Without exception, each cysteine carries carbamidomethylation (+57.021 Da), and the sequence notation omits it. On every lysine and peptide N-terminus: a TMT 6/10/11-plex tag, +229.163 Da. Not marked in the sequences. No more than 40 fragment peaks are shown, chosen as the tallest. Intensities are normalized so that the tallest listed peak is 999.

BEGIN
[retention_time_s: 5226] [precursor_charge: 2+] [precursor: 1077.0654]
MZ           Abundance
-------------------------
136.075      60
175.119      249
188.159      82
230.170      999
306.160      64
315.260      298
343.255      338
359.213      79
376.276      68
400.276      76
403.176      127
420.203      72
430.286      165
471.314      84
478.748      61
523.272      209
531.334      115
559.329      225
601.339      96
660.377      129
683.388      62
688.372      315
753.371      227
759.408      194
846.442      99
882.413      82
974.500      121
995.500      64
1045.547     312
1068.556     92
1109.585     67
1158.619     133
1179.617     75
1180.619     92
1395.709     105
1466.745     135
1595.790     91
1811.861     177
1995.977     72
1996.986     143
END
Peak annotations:
y1 +R	175.119
y2 +M	306.160
y3 +N	420.203
y6 +AYV	753.371
y7 +E	882.413
y8 +I	995.500
y10 +AL	1179.617
b1 +L	343.255
b2 +S	430.286
b3 +E	559.329
b4 +E	688.372
b5 +A	759.408
b6 +S	846.442
b7 +Q	974.500
b9 +AL	1158.619
y3-NH3	403.176
a1	315.260
a3	531.334
a4	660.377
precursor-NH3²⁺	1068.556
imm Y	136.075
whole tag	230.170
y10 13C	1180.619
Rank 1: LSEEASQALIEAYVNMR, probability 0.90
Molecular formula: C90[13C]4H154N23[15N]O31S
Precursor error: +5.8 ppm
Bonds covered: 13 of 16
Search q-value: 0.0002
Source protein: DNA replication licensing factor MCM4 (Mcm4, P49717)
Organism: Mus musculus

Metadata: Species in the dataset: Homo sapiens and Mus musculus. The study identifies ubiquitination substrates of the E3 ligase TRIM2 with ubiquitin-specific proximity labelling and TMT proteomics in transfected HEK293-T cells, maps TMEM106B ubiquitination sites and interactors, and profiles the full proteome of wild type versus TRIM2/TRIM3 double knockout mouse stem cell-derived neurons. Experimental condition: method: TMT isobaric labelling, high pH reversed-phase fractionation, nanoLC-MS/MS DDA; fraction: fraction 3. Proteins were cut into peptides with trypsin. Peptides were fragmented with HCD.